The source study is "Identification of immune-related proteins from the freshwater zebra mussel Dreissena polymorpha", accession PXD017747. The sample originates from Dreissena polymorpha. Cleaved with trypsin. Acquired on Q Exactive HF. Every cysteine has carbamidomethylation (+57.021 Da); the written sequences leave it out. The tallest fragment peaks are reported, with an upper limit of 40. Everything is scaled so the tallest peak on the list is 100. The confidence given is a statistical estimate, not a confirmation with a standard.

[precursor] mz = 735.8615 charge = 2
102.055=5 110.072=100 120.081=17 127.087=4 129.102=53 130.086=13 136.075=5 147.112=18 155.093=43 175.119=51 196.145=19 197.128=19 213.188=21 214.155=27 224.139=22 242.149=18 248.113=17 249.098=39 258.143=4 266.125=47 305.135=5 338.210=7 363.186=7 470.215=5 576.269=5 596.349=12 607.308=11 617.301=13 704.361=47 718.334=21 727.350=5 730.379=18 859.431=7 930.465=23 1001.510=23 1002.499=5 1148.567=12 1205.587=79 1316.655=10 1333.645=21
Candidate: HQGFAAELAANADR [99%]
Mods: none
Precursor mass error: +5.0 ppm
Explained intensity: 55%
Bonds covered: 9 of 13
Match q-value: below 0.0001
Precursor neutral mass: 1469.708 Da
Explained peaks: {"102.055": "imm E", "110.072": "imm H", "120.081": "imm F", "175.119": "y1", "248.113": "b2-H2O", "249.098": "b2-NH3", "266.125": "b2", "305.135": "b3-H2O", "470.215": "b4", "617.301": "y6", "727.350": "p-NH3²⁺", "730.379": "y7", "859.431": "y8", "930.465": "y9", "1001.510": "y10", "1148.567": "y11", "1205.587": "y12", "1333.645": "y13"}